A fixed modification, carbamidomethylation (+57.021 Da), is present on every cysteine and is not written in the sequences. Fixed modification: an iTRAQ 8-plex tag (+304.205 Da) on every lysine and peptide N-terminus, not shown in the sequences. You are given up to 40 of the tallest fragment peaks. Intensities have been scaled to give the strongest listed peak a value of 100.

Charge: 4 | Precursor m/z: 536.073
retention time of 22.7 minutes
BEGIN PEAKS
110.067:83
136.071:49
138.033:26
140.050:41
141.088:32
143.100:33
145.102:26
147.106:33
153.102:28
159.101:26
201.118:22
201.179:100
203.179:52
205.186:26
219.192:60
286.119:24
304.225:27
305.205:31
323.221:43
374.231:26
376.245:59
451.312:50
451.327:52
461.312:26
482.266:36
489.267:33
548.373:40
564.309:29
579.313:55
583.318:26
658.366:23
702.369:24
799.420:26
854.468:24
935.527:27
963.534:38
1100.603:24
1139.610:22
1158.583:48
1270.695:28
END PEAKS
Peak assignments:
451.312	y1 +K
548.373	y2 +P
461.312	b1 +R
963.534	b5
482.266	b5++
579.313	b7++ +HG
1270.695	b8 +L
1139.610	b7-H2O
935.527	a5
ID: REPFEHGLLPIPK
Match confidence: very high, 99%
Molecular formula: C86[13C]14H161N25[15N]2O24
Intensity explained: 22%

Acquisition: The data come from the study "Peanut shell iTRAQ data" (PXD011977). Material from Arachis hypogaea was analysed. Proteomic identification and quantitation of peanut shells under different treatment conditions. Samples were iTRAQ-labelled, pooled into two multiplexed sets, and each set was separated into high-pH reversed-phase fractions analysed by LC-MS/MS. Sample details: run type: fraction series; material: shell; extract: high-pH reversed-phase peptide fraction; itraq channels: mixed treatment conditions. Cleavage enzyme: trypsin. Note that the instrument was TripleTOF 5600.